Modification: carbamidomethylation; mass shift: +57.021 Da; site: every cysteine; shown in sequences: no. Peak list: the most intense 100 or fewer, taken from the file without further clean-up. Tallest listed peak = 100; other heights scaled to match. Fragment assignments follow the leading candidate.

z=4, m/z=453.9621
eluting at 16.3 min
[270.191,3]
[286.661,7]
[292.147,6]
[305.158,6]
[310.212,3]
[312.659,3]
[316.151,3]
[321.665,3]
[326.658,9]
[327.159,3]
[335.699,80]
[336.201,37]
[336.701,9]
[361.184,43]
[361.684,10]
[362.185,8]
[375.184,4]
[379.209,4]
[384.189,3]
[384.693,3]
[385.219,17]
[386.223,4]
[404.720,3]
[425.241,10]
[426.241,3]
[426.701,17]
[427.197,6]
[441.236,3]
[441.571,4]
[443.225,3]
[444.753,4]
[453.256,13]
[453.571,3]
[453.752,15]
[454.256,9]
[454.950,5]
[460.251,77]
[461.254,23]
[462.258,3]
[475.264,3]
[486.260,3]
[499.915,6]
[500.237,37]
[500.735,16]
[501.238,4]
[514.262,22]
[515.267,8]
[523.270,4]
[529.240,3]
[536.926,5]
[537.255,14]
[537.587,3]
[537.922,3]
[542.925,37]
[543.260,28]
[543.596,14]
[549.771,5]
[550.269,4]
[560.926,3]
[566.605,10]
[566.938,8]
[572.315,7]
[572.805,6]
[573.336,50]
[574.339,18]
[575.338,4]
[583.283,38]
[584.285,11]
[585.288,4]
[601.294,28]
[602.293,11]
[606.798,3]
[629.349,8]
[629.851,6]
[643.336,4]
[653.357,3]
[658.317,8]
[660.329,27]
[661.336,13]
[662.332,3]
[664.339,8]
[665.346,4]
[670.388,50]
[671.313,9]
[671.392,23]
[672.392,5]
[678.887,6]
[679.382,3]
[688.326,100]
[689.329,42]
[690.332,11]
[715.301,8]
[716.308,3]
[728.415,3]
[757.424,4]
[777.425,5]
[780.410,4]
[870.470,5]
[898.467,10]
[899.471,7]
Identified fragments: 305.158: y4++, 426.701: y6++, 500.237: y7++, 549.771: y8++, 606.798: y9++, 671.313: y10++, 499.915: y11+++, 375.184: y11++++, 542.925: y12+++, 566.605: y13+++, 715.301: b6+, 529.240: b9-H2O++, 500.735: y7++ isotope, 501.238: y7++ 2nd isotope, 543.260: y12+++ isotope, 543.596: y12+++ 2nd isotope, 550.269: y8++ isotope, 566.938: y13+++ isotope, 716.308: b6+ isotope
What it could be:
- DAERENVFNEYRDR (0.99)
Modified residues: none
Formula: C75H113N25O28
Calculated monoisotopic mass: 1811.8187 Da
Protein's organism: Myxococcus xanthus
Residues the ladder does not order: N9-E10, Y11-R14
Further peaks fit a co-eluting peptide: RIDESSPLVDAR, 3+, precursor 453.24. Ions: 270.191: b2+, 361.184: y3+, 385.219: b3+, 460.251: y4+, 514.262: b4+, 573.336: y5+, 601.294: b5+, 670.388: y6+, 688.326: b6+, 757.424: y7+, 898.467: b8+

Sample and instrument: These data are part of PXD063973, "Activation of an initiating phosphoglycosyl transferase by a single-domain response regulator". The biological source of the sample is Myxococcus xanthus DK 1622. Experimental condition: strain: DK1622 background; material: cells. Protease for the digest: trypsin. Recorded with HCD fragmentation (instrument: Orbitrap Exploris 480).